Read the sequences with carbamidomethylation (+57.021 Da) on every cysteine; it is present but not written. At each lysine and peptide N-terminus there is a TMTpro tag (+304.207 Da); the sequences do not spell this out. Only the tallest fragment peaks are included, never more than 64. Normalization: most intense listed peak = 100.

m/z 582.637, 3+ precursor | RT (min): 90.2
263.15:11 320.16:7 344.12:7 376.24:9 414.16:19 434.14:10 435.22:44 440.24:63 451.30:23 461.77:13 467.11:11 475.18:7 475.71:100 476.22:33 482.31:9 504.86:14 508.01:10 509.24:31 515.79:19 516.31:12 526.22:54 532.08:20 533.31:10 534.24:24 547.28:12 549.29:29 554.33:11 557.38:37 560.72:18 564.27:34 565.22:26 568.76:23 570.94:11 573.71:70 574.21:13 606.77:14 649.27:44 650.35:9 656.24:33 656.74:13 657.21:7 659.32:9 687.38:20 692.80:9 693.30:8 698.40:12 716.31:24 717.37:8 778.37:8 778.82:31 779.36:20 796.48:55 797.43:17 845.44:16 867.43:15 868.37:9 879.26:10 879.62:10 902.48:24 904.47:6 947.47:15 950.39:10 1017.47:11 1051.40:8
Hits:
#1 APWGYAFDVPYR (prob. 0.99)
Modifications: only the fixed ones; Formula: C79[13C]7H117N17[15N]2O20; Backbone bonds with an ion: 8 of 11; From protein: Uncharacterized protein (KY5_0160c, A0A291Q100); Location: 103-114; Order not shown by the fragments: P2-W3, P10-R12
Peaks accounted for:
y2-H2O	320.16
b1	376.24
y7 2+	434.14
y3	435.22
b6 2+	475.71
y8 2+	515.79
y4	534.24
b7 2+	549.29
b8 2+	606.77
y5	649.27
y5 iso1	650.35
b9 2+	656.24
b3	659.32
b4	716.31
b4 iso1	717.37
y6-H2O	778.37
y6-NH3	779.36
y6	796.48
y6 iso1	797.43
y7	867.43
y7 iso1	868.37
b6	950.39

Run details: Sample species: Streptomyces formicae. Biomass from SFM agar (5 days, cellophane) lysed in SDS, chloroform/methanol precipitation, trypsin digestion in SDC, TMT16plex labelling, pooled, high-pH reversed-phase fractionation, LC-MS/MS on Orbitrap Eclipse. Sample details: material: whole-cell biomass; medium: SFM agar; time: 5 days growth. Proteolysis: trypsin. Run on Orbitrap Eclipse, fragmented with CID. Low-resolution MS/MS; allow 0.5 m/z on fragment masses.